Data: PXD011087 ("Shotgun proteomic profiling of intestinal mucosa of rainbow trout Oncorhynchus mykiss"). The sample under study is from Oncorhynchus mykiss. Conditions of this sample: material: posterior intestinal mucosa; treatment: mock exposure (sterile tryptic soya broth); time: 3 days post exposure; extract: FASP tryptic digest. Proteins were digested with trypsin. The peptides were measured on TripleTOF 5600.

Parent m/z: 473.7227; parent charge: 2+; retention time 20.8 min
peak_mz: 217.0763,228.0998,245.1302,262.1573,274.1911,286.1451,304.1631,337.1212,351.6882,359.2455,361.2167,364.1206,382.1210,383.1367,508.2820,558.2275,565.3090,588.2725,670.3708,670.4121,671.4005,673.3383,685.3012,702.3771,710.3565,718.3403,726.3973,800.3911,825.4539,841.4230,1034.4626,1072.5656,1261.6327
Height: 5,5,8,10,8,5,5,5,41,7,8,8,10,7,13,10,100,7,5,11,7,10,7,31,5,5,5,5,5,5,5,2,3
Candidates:
- DEHGFVSR | firm, 99%
Mods: none | Precursor mass error: +0.4 ppm | Intensity explained: 57% | Bonds covered: 5 of 7 | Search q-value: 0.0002 | Precursor neutral mass: 945.431 Da | Residues the ladder does not order: D1-E2, S7-R8
Peak identities: y3 (361.2167) | y4 (508.2820) | y5 (565.3090) | y6 (702.3771) | y6++ (351.6882) | b6 (685.3012) | b3-H2O (364.1206) | int(GFV) (304.1631)